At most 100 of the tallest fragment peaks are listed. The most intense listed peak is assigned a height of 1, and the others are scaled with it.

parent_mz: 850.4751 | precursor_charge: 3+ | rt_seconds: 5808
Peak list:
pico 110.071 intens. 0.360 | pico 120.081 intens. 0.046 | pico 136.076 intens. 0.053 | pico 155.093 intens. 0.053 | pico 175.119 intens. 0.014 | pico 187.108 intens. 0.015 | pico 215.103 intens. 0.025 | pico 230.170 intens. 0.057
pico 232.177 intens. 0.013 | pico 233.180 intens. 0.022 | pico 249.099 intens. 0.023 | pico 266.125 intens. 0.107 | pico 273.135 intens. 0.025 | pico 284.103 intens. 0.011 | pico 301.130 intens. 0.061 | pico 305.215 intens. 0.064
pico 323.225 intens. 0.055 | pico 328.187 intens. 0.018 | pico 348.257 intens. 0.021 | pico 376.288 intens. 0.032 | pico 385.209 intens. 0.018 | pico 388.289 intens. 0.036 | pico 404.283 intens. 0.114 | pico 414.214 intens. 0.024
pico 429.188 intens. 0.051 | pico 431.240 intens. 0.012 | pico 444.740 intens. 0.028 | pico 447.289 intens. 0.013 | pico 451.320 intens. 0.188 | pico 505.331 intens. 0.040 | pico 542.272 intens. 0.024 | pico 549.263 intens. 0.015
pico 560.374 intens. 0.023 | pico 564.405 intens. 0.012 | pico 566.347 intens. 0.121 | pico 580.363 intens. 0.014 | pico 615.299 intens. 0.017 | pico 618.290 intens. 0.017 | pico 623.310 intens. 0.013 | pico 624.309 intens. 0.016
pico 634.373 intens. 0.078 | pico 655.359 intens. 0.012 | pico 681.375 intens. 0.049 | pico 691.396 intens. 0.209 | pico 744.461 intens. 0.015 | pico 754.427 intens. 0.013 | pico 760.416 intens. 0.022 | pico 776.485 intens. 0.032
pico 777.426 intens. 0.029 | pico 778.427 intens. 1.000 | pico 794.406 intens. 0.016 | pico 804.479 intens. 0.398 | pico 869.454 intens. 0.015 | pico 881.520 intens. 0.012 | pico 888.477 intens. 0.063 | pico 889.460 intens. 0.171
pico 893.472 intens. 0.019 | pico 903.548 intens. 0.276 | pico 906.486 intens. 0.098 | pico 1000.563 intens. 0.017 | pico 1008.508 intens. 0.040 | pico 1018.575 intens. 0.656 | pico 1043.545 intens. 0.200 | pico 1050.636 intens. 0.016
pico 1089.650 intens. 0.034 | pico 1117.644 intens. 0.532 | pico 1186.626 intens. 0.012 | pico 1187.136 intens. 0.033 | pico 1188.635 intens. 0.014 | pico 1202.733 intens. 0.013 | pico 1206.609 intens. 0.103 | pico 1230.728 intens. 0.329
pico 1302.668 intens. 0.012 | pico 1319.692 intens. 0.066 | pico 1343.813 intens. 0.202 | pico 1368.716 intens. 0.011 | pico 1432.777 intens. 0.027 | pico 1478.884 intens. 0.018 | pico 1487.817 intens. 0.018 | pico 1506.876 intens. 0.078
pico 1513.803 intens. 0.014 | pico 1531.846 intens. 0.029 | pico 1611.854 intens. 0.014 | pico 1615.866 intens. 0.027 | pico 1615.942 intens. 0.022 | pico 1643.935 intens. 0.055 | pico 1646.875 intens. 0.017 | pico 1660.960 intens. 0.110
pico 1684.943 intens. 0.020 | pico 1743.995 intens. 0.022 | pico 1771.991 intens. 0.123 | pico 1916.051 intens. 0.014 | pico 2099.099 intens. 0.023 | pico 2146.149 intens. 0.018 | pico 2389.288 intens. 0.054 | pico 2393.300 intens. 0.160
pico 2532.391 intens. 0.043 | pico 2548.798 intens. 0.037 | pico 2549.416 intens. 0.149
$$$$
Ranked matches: {"[+304.2071]-VTEGLVDVILYHQPDDK[+304.2071]": "99%"}
Monoisotopic mass: 2548.4034 Da | Error: +0.0 ppm | Explained intensity: 84% | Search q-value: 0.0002 | Precursor neutral mass: 2548.403 Da
Fragment ions: {"110.071": "immonium H", "136.076": "immonium Y", "187.108": "int(VD-28)", "215.103": "int(VD)", "266.125": "int(HQ)", "273.135": "int(YH-28)", "301.130": "int(YH)", "305.215": "tag ion", "328.187": "int(LVD)", "376.288": "a1", "385.209": "int(GLVD)", "404.283": "b1", "414.214": "int(LYH)", "429.188": "int(YHQ)", "444.740": "y5-18^2", "451.320": "y1", "505.331": "b2", "542.272": "int(LYHQ)", "566.347": "y2", "634.373": "b3", "681.375": "y3", "691.396": "b4", "760.416": "y4-18", "776.485": "a5", "778.427": "y4", "804.479": "b5", "888.477": "y5-18", "889.460": "y5-17", "903.548": "b6", "906.486": "y5", "1000.563": "b7-18", "1018.575": "b7", "1043.545": "y6", "1089.650": "a8", "1117.644": "b8", "1202.733": "a9", "1206.609": "y7", "1230.728": "b9", "1302.668": "y8-17", "1319.692": "y8", "1343.813": "b10", "1432.777": "y9", "1478.884": "a11", "1506.876": "b11", "1531.846": "y10", "1615.942": "a12", "1643.935": "b12", "1646.875": "y11", "1743.995": "a13", "1771.991": "b13", "1916.051": "y14", "2099.099": "b16", "2146.149": "y16", "2549.416": "p"}

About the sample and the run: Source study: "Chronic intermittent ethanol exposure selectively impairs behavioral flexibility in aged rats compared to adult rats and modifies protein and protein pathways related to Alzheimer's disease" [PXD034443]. The sample was prepared from Rattus norvegicus. Conditions of this sample: material: hippocampus; time: young adult (8 weeks old at start); tmt mix: ethanol gavage and water gavage rats; fraction: 2. Proteolysis was carried out with trypsin. Spectra were acquired on Q Exactive HF.